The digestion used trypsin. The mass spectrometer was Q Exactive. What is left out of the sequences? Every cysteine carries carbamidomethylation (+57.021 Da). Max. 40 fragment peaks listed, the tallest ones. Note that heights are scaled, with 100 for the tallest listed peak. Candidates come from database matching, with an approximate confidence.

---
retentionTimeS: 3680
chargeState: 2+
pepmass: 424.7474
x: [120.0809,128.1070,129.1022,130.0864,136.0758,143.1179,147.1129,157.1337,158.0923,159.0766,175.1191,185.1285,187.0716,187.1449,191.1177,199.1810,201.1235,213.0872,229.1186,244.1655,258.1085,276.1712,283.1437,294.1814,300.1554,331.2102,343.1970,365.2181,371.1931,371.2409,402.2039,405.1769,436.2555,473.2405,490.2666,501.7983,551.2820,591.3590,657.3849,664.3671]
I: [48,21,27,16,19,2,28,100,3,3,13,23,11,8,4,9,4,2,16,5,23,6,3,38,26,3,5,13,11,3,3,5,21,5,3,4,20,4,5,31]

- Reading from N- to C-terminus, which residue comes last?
  Lysine, written K.

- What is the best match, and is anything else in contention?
  ALLDAAFK [0.99]

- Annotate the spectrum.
  - 157.1337: a2
- 120.0809: imm(F)
- 294.1814: y2
- 664.3671: y6
- 147.1129: y1
- 129.1022: y1-H2O
- 300.1554: int. LDA
- 258.1085: int. DAA
- 185.1285: b2
- 436.2555: y4
- 551.2820: y5
- 229.1186: int. LD
- 130.0864: y1-NH3
- 365.2181: y3
- 187.0716: int. DA
- 371.1931: int. LDAA
- 276.1712: y2-H2O
- 405.1769: int. DAAF
- 201.1235: int. LD-CO
- 159.0766: int. DA-CO

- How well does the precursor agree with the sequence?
  A theoretical m/z of 424.7475 puts the error at -0.1 ppm.

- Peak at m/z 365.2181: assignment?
  The ion observed at m/z 365.2181 is y3. It represents the last 3 residues (AFK), charge 1+.

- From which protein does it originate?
  Selenocysteine-specific translation elongation factor (selB, Q73LA2), residues 484 to 491.

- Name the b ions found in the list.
  b2.